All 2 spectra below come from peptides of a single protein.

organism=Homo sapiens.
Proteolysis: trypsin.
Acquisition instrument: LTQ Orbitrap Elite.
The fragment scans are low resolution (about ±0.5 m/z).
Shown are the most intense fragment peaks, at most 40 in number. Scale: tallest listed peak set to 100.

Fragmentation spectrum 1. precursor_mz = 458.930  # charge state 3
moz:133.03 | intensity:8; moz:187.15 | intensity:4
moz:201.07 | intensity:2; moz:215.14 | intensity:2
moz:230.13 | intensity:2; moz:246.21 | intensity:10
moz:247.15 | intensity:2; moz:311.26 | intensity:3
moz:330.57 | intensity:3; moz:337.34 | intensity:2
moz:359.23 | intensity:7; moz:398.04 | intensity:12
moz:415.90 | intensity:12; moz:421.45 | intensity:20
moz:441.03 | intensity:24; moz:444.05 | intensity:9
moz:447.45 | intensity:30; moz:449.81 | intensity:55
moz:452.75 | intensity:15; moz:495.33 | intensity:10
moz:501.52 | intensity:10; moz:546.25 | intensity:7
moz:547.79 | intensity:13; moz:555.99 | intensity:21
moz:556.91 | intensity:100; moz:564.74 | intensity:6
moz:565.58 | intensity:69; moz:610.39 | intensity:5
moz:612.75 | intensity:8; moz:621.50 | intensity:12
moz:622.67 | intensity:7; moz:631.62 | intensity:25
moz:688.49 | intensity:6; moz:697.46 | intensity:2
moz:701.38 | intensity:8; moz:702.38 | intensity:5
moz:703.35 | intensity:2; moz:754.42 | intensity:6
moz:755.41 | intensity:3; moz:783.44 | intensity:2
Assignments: y2+ +WK(+4.03) at 337.34, y4+ +AS at 495.33, y5+ +D at 610.39, y6+ +S at 697.46, y7+ +G at 754.42, y8++ +K(+4.03) at 444.05, y9++ +D at 501.52, y10++ +Q at 565.58, y11++ +K(+4.03) at 631.62, y11+++ at 421.45, b2+ +LK(+4.03) at 246.21, b5+ +QDK(+4.03) at 621.50, b5++ at 311.26, b8++ +GSD at 441.03, b5+ isotope at 622.67, y7+ isotope at 755.41
Assignment: LK(+4.03)QDK(+4.03)GSDASWK(+4.03)
Confidence: 99%

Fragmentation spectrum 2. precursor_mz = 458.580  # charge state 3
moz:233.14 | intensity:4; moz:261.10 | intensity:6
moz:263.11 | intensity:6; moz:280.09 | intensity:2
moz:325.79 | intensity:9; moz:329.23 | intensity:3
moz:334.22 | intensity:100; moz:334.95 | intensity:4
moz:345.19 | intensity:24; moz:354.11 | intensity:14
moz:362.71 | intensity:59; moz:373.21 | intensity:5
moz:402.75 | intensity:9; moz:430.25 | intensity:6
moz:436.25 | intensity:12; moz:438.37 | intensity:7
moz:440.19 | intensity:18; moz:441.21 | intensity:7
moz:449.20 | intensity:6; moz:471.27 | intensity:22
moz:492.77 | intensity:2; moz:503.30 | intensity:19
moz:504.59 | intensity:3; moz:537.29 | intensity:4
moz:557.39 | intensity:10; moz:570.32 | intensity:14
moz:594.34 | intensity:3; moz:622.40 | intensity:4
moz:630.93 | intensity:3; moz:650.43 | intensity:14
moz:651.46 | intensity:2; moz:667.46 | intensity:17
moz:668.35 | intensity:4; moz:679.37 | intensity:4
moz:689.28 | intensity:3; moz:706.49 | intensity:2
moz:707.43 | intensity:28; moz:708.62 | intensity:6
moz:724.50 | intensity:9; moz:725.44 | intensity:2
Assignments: y2+ +PF at 263.11, y4+ +AH at 471.27, y5+ +V at 570.32, y6+ +P at 667.46, y6++ at 334.22, y7+ +G at 724.50, y7++ at 362.71, y8++ +F at 436.25, y9++ +I at 492.77, y10++ +E at 557.39, y11++ +F at 630.93, b2+ +IF at 261.10, b4+ +EI at 503.30, b5+ +F at 650.43, b6+ +G at 707.43, b6++ at 354.11, b7++ +P at 402.75, b6-H2O++ at 345.19, a2+ at 233.14, b5+ isotope at 651.46, y6+ isotope at 668.35, b6+ isotope at 708.62, y7+ isotope at 725.44
Assignment: IFEIFGPVAHPF
Confidence: 99%

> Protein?
H/ACA ribonucleoprotein complex non-core subunit NAF1 (NAF1, Q96HR8).

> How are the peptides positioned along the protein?
IFEIFGPVAHPF (240-251), LKQDKGSDASWK (291-302).

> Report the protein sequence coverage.
covered=24; length=494 residues; coverage=5%